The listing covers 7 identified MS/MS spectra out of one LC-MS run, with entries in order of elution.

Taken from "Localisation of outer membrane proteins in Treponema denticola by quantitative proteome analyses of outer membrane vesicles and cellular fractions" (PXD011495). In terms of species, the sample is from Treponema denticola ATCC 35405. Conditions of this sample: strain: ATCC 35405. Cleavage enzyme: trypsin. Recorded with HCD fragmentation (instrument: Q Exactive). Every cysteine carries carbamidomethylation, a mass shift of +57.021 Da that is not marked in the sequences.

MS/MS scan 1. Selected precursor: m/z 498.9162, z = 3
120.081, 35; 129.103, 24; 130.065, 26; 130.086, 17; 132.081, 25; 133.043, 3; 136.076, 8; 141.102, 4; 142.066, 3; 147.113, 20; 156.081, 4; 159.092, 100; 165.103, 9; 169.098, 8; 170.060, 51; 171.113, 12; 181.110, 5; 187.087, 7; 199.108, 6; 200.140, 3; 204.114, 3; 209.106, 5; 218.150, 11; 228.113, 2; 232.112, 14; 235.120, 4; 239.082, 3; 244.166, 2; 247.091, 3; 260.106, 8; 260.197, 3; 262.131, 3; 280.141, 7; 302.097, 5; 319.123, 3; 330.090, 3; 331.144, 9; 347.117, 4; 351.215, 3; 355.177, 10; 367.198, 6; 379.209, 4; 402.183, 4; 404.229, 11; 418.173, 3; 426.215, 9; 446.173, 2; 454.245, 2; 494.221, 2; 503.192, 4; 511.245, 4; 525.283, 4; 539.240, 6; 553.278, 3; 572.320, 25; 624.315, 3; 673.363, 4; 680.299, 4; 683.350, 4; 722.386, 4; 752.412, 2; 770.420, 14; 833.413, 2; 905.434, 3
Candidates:
* WCVAAHPTPAWAK (99%)
Fragment matches:
120.081, 35 [n/a]; 129.103, 24 [y1-H2O]; 130.065, 26 [n/a]; 130.086, 17 [y1-NH3]; 132.081, 25 [n/a]; 133.043, 3 [imm C(cam)]; 136.076, 8 [n/a]; 141.102, 4 [n/a]; 142.066, 3 [n/a]; 147.113, 20 [y1]; 156.081, 4 [n/a]; 159.092, 100 [imm W]; 165.103, 9 [n/a]; 169.098, 8 [n/a]; 170.060, 51 [n/a]; 171.113, 12 [n/a]; 181.110, 5 [n/a]; 187.087, 7 [n/a]; 199.108, 6 [n/a]; 200.140, 3 [y2-H2O]; 204.114, 3 [n/a]; 209.106, 5 [n/a]; 218.150, 11 [y2]; 228.113, 2 [n/a]; 232.112, 14 [n/a]; 235.120, 4 [n/a]; 239.082, 3 [n/a]; 244.166, 2 [n/a]; 247.091, 3 [n/a]; 260.106, 8 [n/a]; 260.197, 3 [n/a]; 262.131, 3 [n/a]; 280.141, 7 [int AAH]; 302.097, 5 [n/a]; 319.123, 3 [a2]; 330.090, 3 [n/a]; 331.144, 9 [int CVA]; 347.117, 4 [b2]; 351.215, 3 [n/a]; 355.177, 10 [int PAW]; 367.198, 6 [int PTPA]; 379.209, 4 [int VAAH]; 402.183, 4 [int CVAA]; 404.229, 11 [y3]; 418.173, 3 [n/a]; 426.215, 9 [int PAWA]; 446.173, 2 [n/a]; 454.245, 2 [y8 2+]; 494.221, 2 [n/a]; 503.192, 4 [n/a]; 511.245, 4 [n/a]; 525.283, 4 [y10 2+]; 539.240, 6 [n/a]; 553.278, 3 [int PTPAW]; 572.320, 25 [y5]; 624.315, 3 [int PTPAWA]; 673.363, 4 [y6]; 680.299, 4 [n/a]; 683.350, 4 [n/a]; 722.386, 4 [n/a]; 752.412, 2 [y7-H2O]; 770.420, 14 [y7]; 833.413, 2 [n/a]; 905.434, 3 [n/a]

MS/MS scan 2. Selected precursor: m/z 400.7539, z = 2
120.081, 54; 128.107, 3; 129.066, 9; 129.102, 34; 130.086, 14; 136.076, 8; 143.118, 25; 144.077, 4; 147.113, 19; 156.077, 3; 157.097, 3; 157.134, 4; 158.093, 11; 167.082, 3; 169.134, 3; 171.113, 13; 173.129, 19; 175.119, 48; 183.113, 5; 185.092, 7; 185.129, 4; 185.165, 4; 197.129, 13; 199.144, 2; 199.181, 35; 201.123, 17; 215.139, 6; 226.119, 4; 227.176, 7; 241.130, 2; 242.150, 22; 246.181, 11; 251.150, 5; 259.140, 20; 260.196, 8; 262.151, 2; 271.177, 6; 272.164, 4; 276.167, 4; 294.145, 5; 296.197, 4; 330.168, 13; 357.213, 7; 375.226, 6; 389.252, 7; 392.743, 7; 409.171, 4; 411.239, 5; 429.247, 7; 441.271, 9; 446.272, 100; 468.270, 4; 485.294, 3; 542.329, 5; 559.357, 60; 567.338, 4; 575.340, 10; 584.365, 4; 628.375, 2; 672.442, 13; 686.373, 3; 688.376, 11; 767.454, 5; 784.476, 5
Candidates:
* GALLGLTR (99%)
Fragment matches:
120.081, 54 [n/a]; 128.107, 3 [n/a]; 129.066, 9 [b2]; 129.102, 34 [n/a]; 130.086, 14 [n/a]; 136.076, 8 [n/a]; 143.118, 25 [int LG-CO]; 144.077, 4 [n/a]; 147.113, 19 [n/a]; 156.077, 3 [n/a]; 157.097, 3 [n/a]; 157.134, 4 [int AL-CO]; 158.093, 11 [y1-NH3]; 167.082, 3 [n/a]; 169.134, 3 [n/a]; 171.113, 13 [int LG]; 173.129, 19 [n/a]; 175.119, 48 [y1]; 183.113, 5 [n/a]; 185.092, 7 [n/a]; 185.129, 4 [int AL]; 185.165, 4 [n/a]; 197.129, 13 [int LT-H2O]; 199.144, 2 [n/a]; 199.181, 35 [int LL-CO]; 201.123, 17 [n/a]; 215.139, 6 [int LT]; 226.119, 4 [n/a]; 227.176, 7 [int LL]; 241.130, 2 [n/a]; 242.150, 22 [b3]; 246.181, 11 [n/a]; 251.150, 5 [n/a]; 259.140, 20 [y2-NH3]; 260.196, 8 [n/a]; 262.151, 2 [n/a]; 271.177, 6 [y5-H2O 2+]; 272.164, 4 [n/a]; 276.167, 4 [y2]; 294.145, 5 [n/a]; 296.197, 4 [n/a]; 330.168, 13 [n/a]; 357.213, 7 [n/a]; 375.226, 6 [n/a]; 389.252, 7 [y3]; 392.743, 7 [n/a]; 409.171, 4 [n/a]; 411.239, 5 [n/a]; 429.247, 7 [y4-NH3]; 441.271, 9 [n/a]; 446.272, 100 [y4]; 468.270, 4 [n/a]; 485.294, 3 [n/a]; 542.329, 5 [y5-NH3]; 559.357, 60 [y5]; 567.338, 4 [n/a]; 575.340, 10 [n/a]; 584.365, 4 [n/a]; 628.375, 2 [n/a]; 672.442, 13 [y6]; 686.373, 3 [n/a]; 688.376, 11 [n/a]; 767.454, 5 [n/a]; 784.476, 5 [n/a]

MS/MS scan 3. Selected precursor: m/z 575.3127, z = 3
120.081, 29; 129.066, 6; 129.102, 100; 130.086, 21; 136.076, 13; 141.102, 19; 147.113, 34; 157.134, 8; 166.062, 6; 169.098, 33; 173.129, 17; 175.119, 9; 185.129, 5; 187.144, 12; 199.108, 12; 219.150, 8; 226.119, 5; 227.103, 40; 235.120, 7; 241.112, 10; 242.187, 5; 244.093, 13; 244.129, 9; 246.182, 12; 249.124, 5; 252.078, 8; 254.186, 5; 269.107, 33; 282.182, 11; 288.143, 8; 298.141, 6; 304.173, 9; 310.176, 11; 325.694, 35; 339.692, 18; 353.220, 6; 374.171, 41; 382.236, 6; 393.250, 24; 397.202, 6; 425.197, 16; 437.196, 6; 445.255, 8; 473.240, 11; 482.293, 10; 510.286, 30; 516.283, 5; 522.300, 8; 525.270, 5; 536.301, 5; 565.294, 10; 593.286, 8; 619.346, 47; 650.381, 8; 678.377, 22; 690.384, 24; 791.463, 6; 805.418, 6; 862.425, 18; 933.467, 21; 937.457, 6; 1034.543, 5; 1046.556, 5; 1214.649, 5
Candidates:
* LKMHPAIAGDAPEFVK (99%)
Fragment matches:
120.081, 29 [imm F]; 129.066, 6 [n/a]; 129.102, 100 [y1-H2O]; 130.086, 21 [y1-NH3]; 136.076, 13 [n/a]; 141.102, 19 [n/a]; 147.113, 34 [y1]; 157.134, 8 [n/a]; 166.062, 6 [n/a]; 169.098, 33 [n/a]; 173.129, 17 [n/a]; 175.119, 9 [n/a]; 185.129, 5 [n/a]; 187.144, 12 [n/a]; 199.108, 12 [n/a]; 219.150, 8 [n/a]; 226.119, 5 [n/a]; 227.103, 40 [n/a]; 235.120, 7 [n/a]; 241.112, 10 [n/a]; 242.187, 5 [b2]; 244.093, 13 [int AGD]; 244.129, 9 [n/a]; 246.182, 12 [y2]; 249.124, 5 [n/a]; 252.078, 8 [n/a]; 254.186, 5 [n/a]; 269.107, 33 [n/a]; 282.182, 11 [int PAI]; 288.143, 8 [n/a]; 298.141, 6 [int APE]; 304.173, 9 [b5 2+]; 310.176, 11 [y5 2+]; 325.694, 35 [n/a]; 339.692, 18 [b6 2+]; 353.220, 6 [int PAIA]; 374.171, 41 [int PEF]; 382.236, 6 [n/a]; 393.250, 24 [y3]; 397.202, 6 [int KMH]; 425.197, 16 [n/a]; 437.196, 6 [int MHPA]; 445.255, 8 [n/a]; 473.240, 11 [int PEFV]; 482.293, 10 [a4]; 510.286, 30 [b4]; 516.283, 5 [n/a]; 522.300, 8 [y4]; 525.270, 5 [int PAIAGD]; 536.301, 5 [n/a]; 565.294, 10 [n/a]; 593.286, 8 [n/a]; 619.346, 47 [y5]; 650.381, 8 [a6]; 678.377, 22 [b6]; 690.384, 24 [y6]; 791.463, 6 [b7]; 805.418, 6 [y7]; 862.425, 18 [y8]; 933.467, 21 [y9]; 937.457, 6 [n/a]; 1034.543, 5 [b10]; 1046.556, 5 [y10]; 1214.649, 5 [y12]

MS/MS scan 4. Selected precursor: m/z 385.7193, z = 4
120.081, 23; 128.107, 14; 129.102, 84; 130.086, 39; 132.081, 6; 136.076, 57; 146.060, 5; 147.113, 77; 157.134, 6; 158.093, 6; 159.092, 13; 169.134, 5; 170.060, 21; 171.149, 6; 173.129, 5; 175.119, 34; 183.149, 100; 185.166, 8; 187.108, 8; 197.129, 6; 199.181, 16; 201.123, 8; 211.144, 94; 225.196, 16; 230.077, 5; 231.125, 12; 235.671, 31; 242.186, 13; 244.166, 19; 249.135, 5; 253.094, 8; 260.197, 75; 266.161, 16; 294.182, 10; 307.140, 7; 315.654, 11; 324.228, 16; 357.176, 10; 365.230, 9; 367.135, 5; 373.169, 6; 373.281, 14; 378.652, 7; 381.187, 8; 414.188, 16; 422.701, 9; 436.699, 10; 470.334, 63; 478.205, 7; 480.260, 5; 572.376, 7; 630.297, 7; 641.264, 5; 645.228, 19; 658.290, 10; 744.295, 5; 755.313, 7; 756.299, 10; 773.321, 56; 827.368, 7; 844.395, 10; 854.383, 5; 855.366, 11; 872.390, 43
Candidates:
* KHDNYDVVVPIIK (99%)
Fragment matches:
120.081, 23 [n/a]; 128.107, 14 [n/a]; 129.102, 84 [y1-H2O]; 130.086, 39 [y1-NH3]; 132.081, 6 [n/a]; 136.076, 57 [imm Y]; 146.060, 5 [n/a]; 147.113, 77 [y1]; 157.134, 6 [n/a]; 158.093, 6 [n/a]; 159.092, 13 [n/a]; 169.134, 5 [int VP-CO]; 170.060, 21 [n/a]; 171.149, 6 [n/a]; 173.129, 5 [n/a]; 175.119, 34 [n/a]; 183.149, 100 [int PI-CO]; 185.166, 8 [n/a]; 187.108, 8 [n/a]; 197.129, 6 [int VP]; 199.181, 16 [n/a]; 201.123, 8 [n/a]; 211.144, 94 [int PI]; 225.196, 16 [n/a]; 230.077, 5 [int DN]; 231.125, 12 [n/a]; 235.671, 31 [y4 2+]; 242.186, 13 [y2-H2O]; 244.166, 19 [n/a]; 249.135, 5 [b2-NH3]; 253.094, 8 [int HD]; 260.197, 75 [y2]; 266.161, 16 [b2]; 294.182, 10 [n/a]; 307.140, 7 [n/a]; 315.654, 11 [n/a]; 324.228, 16 [int PII]; 357.176, 10 [n/a]; 365.230, 9 [n/a]; 367.135, 5 [int HDN]; 373.169, 6 [n/a]; 373.281, 14 [y3]; 378.652, 7 [b6-NH3 2+]; 381.187, 8 [b3]; 414.188, 16 [n/a]; 422.701, 9 [n/a]; 436.699, 10 [b7 2+]; 470.334, 63 [y4]; 478.205, 7 [b4-NH3]; 480.260, 5 [n/a]; 572.376, 7 [n/a]; 630.297, 7 [a5]; 641.264, 5 [b5-NH3]; 645.228, 19 [n/a]; 658.290, 10 [b5]; 744.295, 5 [n/a]; 755.313, 7 [b6-H2O]; 756.299, 10 [b6-NH3]; 773.321, 56 [b6]; 827.368, 7 [n/a]; 844.395, 10 [a7]; 854.383, 5 [b7-H2O]; 855.366, 11 [b7-NH3]; 872.390, 43 [b7]

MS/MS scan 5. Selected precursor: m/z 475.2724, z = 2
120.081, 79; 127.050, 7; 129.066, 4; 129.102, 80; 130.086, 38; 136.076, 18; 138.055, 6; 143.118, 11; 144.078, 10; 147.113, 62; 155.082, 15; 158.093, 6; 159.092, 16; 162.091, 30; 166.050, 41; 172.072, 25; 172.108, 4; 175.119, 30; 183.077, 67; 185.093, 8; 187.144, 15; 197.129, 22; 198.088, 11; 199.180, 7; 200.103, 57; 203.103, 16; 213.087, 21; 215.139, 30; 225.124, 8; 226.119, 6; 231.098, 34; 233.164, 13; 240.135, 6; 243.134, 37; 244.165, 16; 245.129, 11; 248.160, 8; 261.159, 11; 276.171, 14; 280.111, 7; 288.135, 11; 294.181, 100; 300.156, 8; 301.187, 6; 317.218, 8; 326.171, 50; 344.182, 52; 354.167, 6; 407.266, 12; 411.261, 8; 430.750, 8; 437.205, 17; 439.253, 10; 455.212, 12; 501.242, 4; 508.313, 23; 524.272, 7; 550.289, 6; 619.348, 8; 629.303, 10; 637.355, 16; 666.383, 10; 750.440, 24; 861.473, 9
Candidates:
* AQLETIFK (99%)
Fragment matches:
120.081, 79 [imm F]; 127.050, 7 [n/a]; 129.066, 4 [n/a]; 129.102, 80 [y1-H2O]; 130.086, 38 [y1-NH3]; 136.076, 18 [n/a]; 138.055, 6 [n/a]; 143.118, 11 [n/a]; 144.078, 10 [n/a]; 147.113, 62 [y1]; 155.082, 15 [n/a]; 158.093, 6 [n/a]; 159.092, 16 [n/a]; 162.091, 30 [n/a]; 166.050, 41 [n/a]; 172.072, 25 [n/a]; 172.108, 4 [a2]; 175.119, 30 [n/a]; 183.077, 67 [b2-NH3]; 185.093, 8 [n/a]; 187.144, 15 [n/a]; 197.129, 22 [n/a]; 198.088, 11 [n/a]; 199.180, 7 [n/a]; 200.103, 57 [b2]; 203.103, 16 [n/a]; 213.087, 21 [n/a]; 215.139, 30 [n/a]; 225.124, 8 [n/a]; 226.119, 6 [n/a]; 231.098, 34 [n/a]; 233.164, 13 [n/a]; 240.135, 6 [n/a]; 243.134, 37 [n/a]; 244.165, 16 [n/a]; 245.129, 11 [n/a]; 248.160, 8 [n/a]; 261.159, 11 [n/a]; 276.171, 14 [y2-H2O]; 280.111, 7 [n/a]; 288.135, 11 [n/a]; 294.181, 100 [y2]; 300.156, 8 [n/a]; 301.187, 6 [n/a]; 317.218, 8 [n/a]; 326.171, 50 [int LET-H2O]; 344.182, 52 [int LET]; 354.167, 6 [n/a]; 407.266, 12 [y3]; 411.261, 8 [n/a]; 430.750, 8 [y7-H2O 2+]; 437.205, 17 [n/a]; 439.253, 10 [n/a]; 455.212, 12 [n/a]; 501.242, 4 [n/a]; 508.313, 23 [y4]; 524.272, 7 [n/a]; 550.289, 6 [n/a]; 619.348, 8 [y5-H2O]; 629.303, 10 [n/a]; 637.355, 16 [y5]; 666.383, 10 [n/a]; 750.440, 24 [y6]; 861.473, 9 [y7-NH3]

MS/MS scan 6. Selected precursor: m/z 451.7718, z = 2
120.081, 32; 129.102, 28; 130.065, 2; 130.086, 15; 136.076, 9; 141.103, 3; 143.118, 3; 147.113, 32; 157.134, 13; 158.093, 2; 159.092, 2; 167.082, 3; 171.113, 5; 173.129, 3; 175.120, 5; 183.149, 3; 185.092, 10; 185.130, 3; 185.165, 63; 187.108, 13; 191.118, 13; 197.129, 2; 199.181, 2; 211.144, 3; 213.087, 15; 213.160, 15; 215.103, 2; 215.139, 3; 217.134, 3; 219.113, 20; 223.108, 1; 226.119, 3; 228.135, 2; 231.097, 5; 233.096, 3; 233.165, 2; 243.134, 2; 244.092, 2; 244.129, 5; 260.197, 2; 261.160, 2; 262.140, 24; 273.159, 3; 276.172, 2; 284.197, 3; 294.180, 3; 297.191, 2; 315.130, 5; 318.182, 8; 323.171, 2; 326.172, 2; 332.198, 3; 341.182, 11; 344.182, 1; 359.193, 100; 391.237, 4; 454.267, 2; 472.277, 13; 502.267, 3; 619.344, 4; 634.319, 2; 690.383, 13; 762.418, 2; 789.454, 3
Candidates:
* IVAFLPDK (99%)
Fragment matches:
120.081, 32 [imm F]; 129.102, 28 [y1-H2O]; 130.065, 2 [n/a]; 130.086, 15 [y1-NH3]; 136.076, 9 [n/a]; 141.103, 3 [n/a]; 143.118, 3 [int VA-CO]; 147.113, 32 [y1]; 157.134, 13 [n/a]; 158.093, 2 [n/a]; 159.092, 2 [n/a]; 167.082, 3 [n/a]; 171.113, 5 [int VA]; 173.129, 3 [n/a]; 175.120, 5 [n/a]; 183.149, 3 [int LP-CO]; 185.092, 10 [int PD-CO]; 185.130, 3 [n/a]; 185.165, 63 [a2]; 187.108, 13 [n/a]; 191.118, 13 [int AF-CO]; 197.129, 2 [n/a]; 199.181, 2 [n/a]; 211.144, 3 [int LP]; 213.087, 15 [int PD]; 213.160, 15 [b2]; 215.103, 2 [n/a]; 215.139, 3 [n/a]; 217.134, 3 [n/a]; 219.113, 20 [int AF]; 223.108, 1 [n/a]; 226.119, 3 [n/a]; 228.135, 2 [n/a]; 231.097, 5 [n/a]; 233.096, 3 [n/a]; 233.165, 2 [int FL-CO]; 243.134, 2 [n/a]; 244.092, 2 [n/a]; 244.129, 5 [y2-H2O]; 260.197, 2 [n/a]; 261.160, 2 [int FL]; 262.140, 24 [y2]; 273.159, 3 [n/a]; 276.172, 2 [n/a]; 284.197, 3 [b3]; 294.180, 3 [n/a]; 297.191, 2 [n/a]; 315.130, 5 [n/a]; 318.182, 8 [int VAF]; 323.171, 2 [n/a]; 326.172, 2 [int LPD]; 332.198, 3 [int AFL]; 341.182, 11 [y3-H2O]; 344.182, 1 [n/a]; 359.193, 100 [y3]; 391.237, 4 [n/a]; 454.267, 2 [y4-H2O]; 472.277, 13 [y4]; 502.267, 3 [n/a]; 619.344, 4 [y5]; 634.319, 2 [n/a]; 690.383, 13 [y6]; 762.418, 2 [n/a]; 789.454, 3 [y7]

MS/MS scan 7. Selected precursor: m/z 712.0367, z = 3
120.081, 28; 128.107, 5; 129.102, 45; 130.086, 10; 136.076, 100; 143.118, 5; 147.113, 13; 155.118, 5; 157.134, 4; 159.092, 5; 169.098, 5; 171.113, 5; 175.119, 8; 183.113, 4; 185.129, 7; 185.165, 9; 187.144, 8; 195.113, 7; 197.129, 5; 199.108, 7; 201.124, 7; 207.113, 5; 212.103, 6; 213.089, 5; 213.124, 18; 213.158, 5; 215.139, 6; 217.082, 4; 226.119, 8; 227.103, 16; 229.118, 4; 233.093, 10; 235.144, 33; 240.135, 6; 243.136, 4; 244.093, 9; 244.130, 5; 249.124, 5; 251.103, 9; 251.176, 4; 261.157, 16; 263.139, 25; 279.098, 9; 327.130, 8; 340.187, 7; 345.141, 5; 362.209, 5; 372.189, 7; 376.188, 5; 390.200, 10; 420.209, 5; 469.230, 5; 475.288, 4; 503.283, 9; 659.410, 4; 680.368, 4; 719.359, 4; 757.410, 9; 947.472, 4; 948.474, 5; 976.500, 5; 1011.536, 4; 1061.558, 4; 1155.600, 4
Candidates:
* YDQTLPELEKETALLENK (90%)
Fragment matches:
120.081, 28 [n/a]; 128.107, 5 [n/a]; 129.102, 45 [y1-H2O]; 130.086, 10 [y1-NH3]; 136.076, 100 [imm Y]; 143.118, 5 [n/a]; 147.113, 13 [y1]; 155.118, 5 [n/a]; 157.134, 4 [n/a]; 159.092, 5 [n/a]; 169.098, 5 [n/a]; 171.113, 5 [n/a]; 175.119, 8 [n/a]; 183.113, 4 [n/a]; 185.129, 7 [n/a]; 185.165, 9 [n/a]; 187.144, 8 [n/a]; 195.113, 7 [n/a]; 197.129, 5 [n/a]; 199.108, 7 [n/a]; 201.124, 7 [n/a]; 207.113, 5 [n/a]; 212.103, 6 [n/a]; 213.089, 5 [n/a]; 213.124, 18 [n/a]; 213.158, 5 [n/a]; 215.139, 6 [n/a]; 217.082, 4 [n/a]; 226.119, 8 [n/a]; 227.103, 16 [n/a]; 229.118, 4 [n/a]; 233.093, 10 [n/a]; 235.144, 33 [n/a]; 240.135, 6 [n/a]; 243.136, 4 [n/a]; 244.093, 9 [n/a]; 244.130, 5 [y2-NH3]; 249.124, 5 [n/a]; 251.103, 9 [a2]; 251.176, 4 [n/a]; 261.157, 16 [y2]; 263.139, 25 [n/a]; 279.098, 9 [b2]; 327.130, 8 [int DQT-H2O]; 340.187, 7 [int LPE]; 345.141, 5 [int DQT]; 362.209, 5 [n/a]; 372.189, 7 [y3-H2O]; 376.188, 5 [n/a]; 390.200, 10 [y3]; 420.209, 5 [n/a]; 469.230, 5 [int PELE]; 475.288, 4 [n/a]; 503.283, 9 [y4]; 659.410, 4 [n/a]; 680.368, 4 [n/a]; 719.359, 4 [n/a]; 757.410, 9 [y13 2+]; 947.472, 4 [n/a]; 948.474, 5 [n/a]; 976.500, 5 [n/a]; 1011.536, 4 [n/a]; 1061.558, 4 [n/a]; 1155.600, 4 [n/a]